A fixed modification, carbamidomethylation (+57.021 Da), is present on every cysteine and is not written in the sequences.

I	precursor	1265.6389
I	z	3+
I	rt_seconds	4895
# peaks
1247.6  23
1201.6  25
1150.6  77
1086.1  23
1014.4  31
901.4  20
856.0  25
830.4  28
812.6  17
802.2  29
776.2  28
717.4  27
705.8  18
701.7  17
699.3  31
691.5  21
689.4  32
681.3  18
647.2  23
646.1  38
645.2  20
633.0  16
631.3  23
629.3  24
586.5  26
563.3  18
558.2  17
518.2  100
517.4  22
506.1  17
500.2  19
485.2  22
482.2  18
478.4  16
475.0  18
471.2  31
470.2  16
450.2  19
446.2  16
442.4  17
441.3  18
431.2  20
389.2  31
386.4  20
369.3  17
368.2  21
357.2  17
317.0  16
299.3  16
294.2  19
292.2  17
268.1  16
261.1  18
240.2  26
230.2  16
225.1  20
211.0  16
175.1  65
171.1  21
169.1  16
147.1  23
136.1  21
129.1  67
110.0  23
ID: KTSSLSILAIAGVEPYQEKPGEEYMNEAQLSHFK
ID confidence: 0.90
Other possibilities: none
Chemical formula: C169H264N42O55S
Mass error: +2.0 ppm
Explained intensity: 37%
Observed mass: 3793.895 Da
Order not fixed by the main ion series: K1-T2, S4-L5, S6-I7, L8-A9, A11-E22, E23-Q29
Marked peaks: 147.1 y1+ | 294.2 y2+ | 431.2 y3+ | 518.2 y4+ | 631.3 y5+ | 230.2 b2+ | 317.0 b3+ | 517.4 b5+ | 717.4 b7+ | 901.4 b9+ | 1014.4 b10+ | 1150.6 b22++ | 129.1 y1-H2O+ | 500.2 b5-NH3+ or y4-H2O+ | 699.3 b7-H2O+ or b20-H2O+++ | 830.4 y7+ or b8+ | 110.0 immonium H | 136.1 immonium Y

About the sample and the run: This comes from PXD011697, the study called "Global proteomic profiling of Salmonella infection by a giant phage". The sample was obtained from Salmonella phage SPN3US. Enzyme used for proteolysis: trypsin. Which instrument? Orbitrap Fusion Lumos. Fragments were measured at unit resolution, so match them within 0.5 m/z.